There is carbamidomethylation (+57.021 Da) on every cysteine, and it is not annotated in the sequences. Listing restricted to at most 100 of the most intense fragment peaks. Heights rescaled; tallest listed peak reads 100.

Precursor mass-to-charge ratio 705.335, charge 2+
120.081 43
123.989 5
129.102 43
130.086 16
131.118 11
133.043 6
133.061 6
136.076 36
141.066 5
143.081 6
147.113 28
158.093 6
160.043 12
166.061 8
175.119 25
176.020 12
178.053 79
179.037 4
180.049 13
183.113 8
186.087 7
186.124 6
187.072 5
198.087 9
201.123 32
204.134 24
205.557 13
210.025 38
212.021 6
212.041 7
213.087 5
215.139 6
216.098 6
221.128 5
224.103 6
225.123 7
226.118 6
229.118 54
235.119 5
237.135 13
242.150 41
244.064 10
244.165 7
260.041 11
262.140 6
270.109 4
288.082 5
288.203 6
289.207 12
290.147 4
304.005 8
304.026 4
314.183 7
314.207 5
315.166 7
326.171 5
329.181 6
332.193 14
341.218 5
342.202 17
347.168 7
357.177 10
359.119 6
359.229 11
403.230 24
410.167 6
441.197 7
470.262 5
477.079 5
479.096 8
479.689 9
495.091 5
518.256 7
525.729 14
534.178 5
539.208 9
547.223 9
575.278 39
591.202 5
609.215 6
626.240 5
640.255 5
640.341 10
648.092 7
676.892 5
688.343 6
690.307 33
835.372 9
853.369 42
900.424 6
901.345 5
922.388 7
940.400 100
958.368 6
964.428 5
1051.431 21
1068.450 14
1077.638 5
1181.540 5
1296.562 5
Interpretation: LDLQSYDGDAQGK 99%
PTMs: none
Molecular formula: C59H92N16O24
Theoretical neutral mass: 1408.6470 Da
Bonds covered: 12 of 12
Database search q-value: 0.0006
Protein: Spermine synthase (SMS, P52788)
Protein's organism: Homo sapiens
Termini: one end was not made by the enzyme
Residues whose order the peaks leave open: none
Matched peaks: y1 at 147.113 | y2 at 204.134 | y3 at 332.193 | y4 at 403.230 | y5 at 518.256 | y6 at 575.278 | y7 at 690.307 | y8 at 853.369 | y9 at 940.400 | y10 at 1068.450 | y11 at 1181.540 | y12 at 1296.562 | b2 at 229.118 | b3 at 342.202 | b4 at 470.262 | y1-H2O at 129.102 | y1-NH3 at 130.086 | y2-H2O at 186.124 | y3-H2O at 314.183 | y3-NH3 at 315.166 | y9-H2O at 922.388 | y10-NH3 at 1051.431 | y10-H2O^2 at 525.729 | a2 at 201.123 | a3 at 314.207 | int. QG-CO at 158.093 | int. QG at 186.087 | int. DA at 187.072 | int. QS-H2O at 198.087 | int. QS at 216.098 | int. LQ at 242.150 | int. DGD at 288.082 | int. LQS at 329.181 | int. DLQ at 357.177 | int. DGDA at 359.119 | imm Y at 136.076

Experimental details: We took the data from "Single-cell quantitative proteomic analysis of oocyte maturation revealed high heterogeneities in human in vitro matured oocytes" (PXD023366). Taxonomy: Homo sapiens. Sample conditions: material: oocyte (single cell); time: germinal vesicle stage; treatment: none (immature). Cleaved with trypsin. Fragmentation: HCD; instrument: Q Exactive HF.